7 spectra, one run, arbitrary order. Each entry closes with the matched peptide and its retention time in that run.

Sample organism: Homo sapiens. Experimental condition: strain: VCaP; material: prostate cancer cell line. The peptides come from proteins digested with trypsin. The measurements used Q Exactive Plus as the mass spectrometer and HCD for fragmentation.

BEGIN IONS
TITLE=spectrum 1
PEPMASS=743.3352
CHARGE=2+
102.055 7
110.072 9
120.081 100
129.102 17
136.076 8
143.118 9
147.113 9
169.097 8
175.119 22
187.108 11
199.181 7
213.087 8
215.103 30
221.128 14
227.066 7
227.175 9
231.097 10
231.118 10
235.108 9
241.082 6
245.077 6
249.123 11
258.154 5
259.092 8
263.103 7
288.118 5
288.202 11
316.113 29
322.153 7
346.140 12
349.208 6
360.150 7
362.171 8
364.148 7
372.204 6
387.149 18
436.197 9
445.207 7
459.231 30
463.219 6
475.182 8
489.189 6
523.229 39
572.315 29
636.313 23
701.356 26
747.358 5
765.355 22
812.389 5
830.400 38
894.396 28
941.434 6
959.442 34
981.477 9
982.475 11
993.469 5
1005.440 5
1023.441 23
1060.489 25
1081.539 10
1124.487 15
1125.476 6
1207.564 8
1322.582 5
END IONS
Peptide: VDFTEEEISNM(ox)R (0.90)
Annotation: 175.119 y1 | 322.153 y2 | 436.197 y3 | 523.229 y4 | 636.313 y5 | 765.355 y6 | 894.396 y7 | 1023.441 y8 | 1124.487 y9 | 215.103 b2 | 362.171 b3 | 463.219 b4 | 258.154 y2-CH4SO | 459.231 y4-CH4SO | 572.315 y5-CH4SO | 701.356 y6-CH4SO | 830.400 y7-CH4SO | 959.442 y8-CH4SO | 1060.489 y9-CH4SO | 1207.564 y10-CH4SO | 1322.582 y11-CH4SO | 445.207 b4-H2O | 187.108 a2 | 213.087 int TE-H2O | 221.128 int FT-CO | 231.097 int TE | 235.108 int DF-CO | 241.082 int EE-H2O | 249.123 int FT | 259.092 int EE | 263.103 int DF | 346.140 int DFT-H2O | 364.148 int DFT | 102.055 Imm-E | 120.081 Imm-F
RT: 48.4 min

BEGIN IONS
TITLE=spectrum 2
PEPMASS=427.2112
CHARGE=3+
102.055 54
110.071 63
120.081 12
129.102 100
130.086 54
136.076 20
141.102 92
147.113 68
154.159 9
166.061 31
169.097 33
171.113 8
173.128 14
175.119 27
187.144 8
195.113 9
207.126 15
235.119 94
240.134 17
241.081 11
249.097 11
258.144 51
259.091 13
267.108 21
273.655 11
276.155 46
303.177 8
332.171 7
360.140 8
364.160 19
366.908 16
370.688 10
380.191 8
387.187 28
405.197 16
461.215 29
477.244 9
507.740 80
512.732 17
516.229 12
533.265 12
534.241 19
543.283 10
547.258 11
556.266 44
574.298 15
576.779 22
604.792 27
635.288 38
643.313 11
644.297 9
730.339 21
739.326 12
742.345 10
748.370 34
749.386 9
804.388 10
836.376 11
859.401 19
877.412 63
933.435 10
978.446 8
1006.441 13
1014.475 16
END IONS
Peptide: APPHELTEEEK (0.99)
Annotation: 147.113 y1 | 276.155 y2 | 405.197 y3 | 534.241 y4 | 635.288 y5 | 748.370 y6 | 877.412 y7 | 1014.475 y8 | 507.740 y8 2+ | 556.266 y9 2+ | 604.792 y10 2+ | 169.097 b2 | 129.102 y1-H2O | 130.086 y1-NH3 | 258.144 y2-H2O | 387.187 y3-H2O | 516.229 y4-H2O | 859.401 y7-H2O | 547.258 y9-H2O 2+ | 141.102 a2 | 195.113 int PP | 207.126 int PH-CO | 235.119 int PH | 241.081 int EE-H2O | 249.097 int HE-H2O | 259.091 int EE | 267.108 int HE | 332.171 int PPH | 360.140 int TEE | 364.160 int PHE | 380.191 int HEL | 461.215 int PPHE | 477.244 int PHEL | 574.298 int PPHEL | 102.055 Imm-E | 110.071 Imm-H
RT: 25.0 min

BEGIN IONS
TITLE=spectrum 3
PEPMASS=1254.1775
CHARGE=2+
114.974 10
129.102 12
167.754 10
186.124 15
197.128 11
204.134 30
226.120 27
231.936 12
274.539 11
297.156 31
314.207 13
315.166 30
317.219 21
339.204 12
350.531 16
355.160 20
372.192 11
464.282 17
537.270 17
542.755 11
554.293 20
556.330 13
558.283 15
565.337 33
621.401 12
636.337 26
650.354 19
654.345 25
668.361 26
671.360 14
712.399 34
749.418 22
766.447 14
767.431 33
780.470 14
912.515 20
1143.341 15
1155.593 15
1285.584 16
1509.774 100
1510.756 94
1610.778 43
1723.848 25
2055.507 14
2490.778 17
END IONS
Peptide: VTNVGSLLLTPQENESLFTFLGK (0.99)
Annotation: 204.134 y2 | 317.219 y3 | 464.282 y4 | 565.337 y5 | 712.399 y6 | 912.515 y8 | 1155.593 y10 | 1509.774 y13 | 1610.778 y14 | 1723.848 y15 | 315.166 b3 | 558.283 b6 | 671.360 b7 | 129.102 y1-H2O | 186.124 y2-H2O | 297.156 b3-H2O | 654.345 b7-NH3 | 766.447 b8-H2O | 767.431 b8-NH3 | 314.207 int SLL | 355.160 int PQE
RT: 102.9 min

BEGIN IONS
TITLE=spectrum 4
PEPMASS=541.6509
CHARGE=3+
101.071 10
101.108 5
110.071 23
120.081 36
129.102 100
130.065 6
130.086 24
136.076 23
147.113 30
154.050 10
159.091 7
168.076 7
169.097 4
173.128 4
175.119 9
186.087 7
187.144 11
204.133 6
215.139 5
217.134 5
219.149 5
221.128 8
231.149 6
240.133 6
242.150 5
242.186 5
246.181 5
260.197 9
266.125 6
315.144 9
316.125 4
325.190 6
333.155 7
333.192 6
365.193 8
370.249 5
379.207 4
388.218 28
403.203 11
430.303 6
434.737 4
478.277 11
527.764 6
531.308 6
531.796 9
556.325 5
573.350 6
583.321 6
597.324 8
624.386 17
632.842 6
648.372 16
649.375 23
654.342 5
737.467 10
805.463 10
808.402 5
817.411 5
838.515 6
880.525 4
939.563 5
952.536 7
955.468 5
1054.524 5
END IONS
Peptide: KLQWQTTLGHAVLK (0.99)
Annotation: 147.113 y1 | 260.197 y2 | 430.303 y4 | 624.386 y6 | 737.467 y7 | 838.515 y8 | 939.563 y9 | 242.186 b2 | 370.249 b3 | 556.325 b4 | 597.324 b10 2+ | 632.842 b11 2+ | 129.102 y1-H2O | 130.086 y1-NH3 | 434.737 b7-H2O 2+ | 101.108 a1 | 266.125 int GHA | 365.193 int GHAV | 379.207 int LGHA | 101.071 Imm-Q | 110.071 Imm-H | 159.091 Imm-W
RT: 55.6 min

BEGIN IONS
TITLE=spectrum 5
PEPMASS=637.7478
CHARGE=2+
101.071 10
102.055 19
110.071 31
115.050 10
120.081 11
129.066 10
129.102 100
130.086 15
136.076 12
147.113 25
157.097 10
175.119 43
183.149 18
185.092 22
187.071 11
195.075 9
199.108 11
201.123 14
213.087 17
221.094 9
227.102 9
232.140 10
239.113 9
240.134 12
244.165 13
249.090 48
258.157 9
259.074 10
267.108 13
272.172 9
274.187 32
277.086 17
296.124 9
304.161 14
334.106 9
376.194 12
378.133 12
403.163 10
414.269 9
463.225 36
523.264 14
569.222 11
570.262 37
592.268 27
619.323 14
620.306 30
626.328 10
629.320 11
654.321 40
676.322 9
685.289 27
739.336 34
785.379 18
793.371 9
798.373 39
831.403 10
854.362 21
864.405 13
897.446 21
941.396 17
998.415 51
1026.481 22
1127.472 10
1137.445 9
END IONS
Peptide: M(ox)EGSDFESSGGR (0.90)
Annotation: 175.119 y1 | 232.140 y2 | 376.194 y4 | 463.225 y5 | 592.268 y6 | 739.336 y7 | 854.362 y8 | 941.396 y9 | 998.415 y10 | 277.086 b2 | 334.106 b3 | 213.087 b2-CH4SO | 259.074 b2-H2O | 249.090 a2 | 102.055 Imm-E | 120.081 Imm-F
Another precursor seems to contribute: M(ox)TEVLDHEER [z=2] - 304.161 y2 | 378.133 b3 | 570.262 y4 | 685.289 y5 | 798.373 y6 | 897.446 y7 | 1026.481 y8
RT: 25.4 min

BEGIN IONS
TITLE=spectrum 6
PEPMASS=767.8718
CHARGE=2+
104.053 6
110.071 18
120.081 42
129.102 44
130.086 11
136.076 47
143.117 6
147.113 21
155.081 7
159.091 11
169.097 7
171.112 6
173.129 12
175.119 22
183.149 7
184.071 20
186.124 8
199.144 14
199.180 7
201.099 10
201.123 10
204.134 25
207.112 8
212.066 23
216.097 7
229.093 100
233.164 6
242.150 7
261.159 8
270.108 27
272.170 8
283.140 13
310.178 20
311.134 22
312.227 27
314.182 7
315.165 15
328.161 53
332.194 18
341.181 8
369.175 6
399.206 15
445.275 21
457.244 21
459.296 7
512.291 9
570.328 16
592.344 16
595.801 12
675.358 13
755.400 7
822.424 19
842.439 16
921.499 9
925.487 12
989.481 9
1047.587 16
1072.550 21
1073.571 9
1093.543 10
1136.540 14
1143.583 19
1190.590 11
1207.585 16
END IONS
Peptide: NNVAFM(ox)SYFLQGK (0.99)
Annotation: 147.113 y1 | 204.134 y2 | 332.194 y3 | 445.275 y4 | 592.344 y5 | 755.400 y6 | 842.439 y7 | 989.481 y8 | 1136.540 y9 | 1207.585 y10 | 229.093 b2 | 328.161 b3 | 129.102 y1-H2O | 130.086 y1-NH3 | 186.124 y2-H2O | 314.182 y3-H2O | 315.165 y3-NH3 | 1072.550 y9-CH4SO | 1143.583 y10-CH4SO | 212.066 b2-NH3 | 311.134 b3-NH3 | 201.099 a2 | 143.117 int VA-CO | 171.112 int VA | 233.164 int FL-CO | 242.150 int LQ | 261.159 int FL | 104.053 Imm-M | 120.081 Imm-F | 136.076 Imm-Y
RT: 68.6 min

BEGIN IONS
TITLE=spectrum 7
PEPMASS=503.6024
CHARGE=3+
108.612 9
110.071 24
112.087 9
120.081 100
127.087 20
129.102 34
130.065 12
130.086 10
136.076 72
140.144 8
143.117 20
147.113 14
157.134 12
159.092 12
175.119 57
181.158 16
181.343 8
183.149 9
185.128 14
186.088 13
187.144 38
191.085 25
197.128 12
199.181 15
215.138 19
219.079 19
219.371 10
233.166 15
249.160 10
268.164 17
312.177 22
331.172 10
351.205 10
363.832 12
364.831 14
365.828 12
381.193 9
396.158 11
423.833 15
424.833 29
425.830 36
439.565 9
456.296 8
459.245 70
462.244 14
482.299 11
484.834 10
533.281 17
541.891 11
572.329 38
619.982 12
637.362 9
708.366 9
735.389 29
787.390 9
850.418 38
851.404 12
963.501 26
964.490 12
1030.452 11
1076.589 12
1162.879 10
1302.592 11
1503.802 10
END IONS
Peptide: M(ox)ALTLLDYLFHR (0.99)
Annotation: 175.119 y1 | 312.177 y2 | 459.245 y3 | 572.329 y4 | 735.389 y5 | 850.418 y6 | 963.501 y7 | 1076.589 y8 | 219.079 b2 | 268.164 b3-CH4SO | 482.299 b5-CH4SO | 191.085 a2 | 157.134 int AL-CO | 185.128 int AL | 187.144 int LT-CO | 197.128 int LT-H2O | 215.138 int LT | 110.071 Imm-H | 112.087 Imm-R-NH3 | 120.081 Imm-F | 136.076 Imm-Y
RT: 96.9 min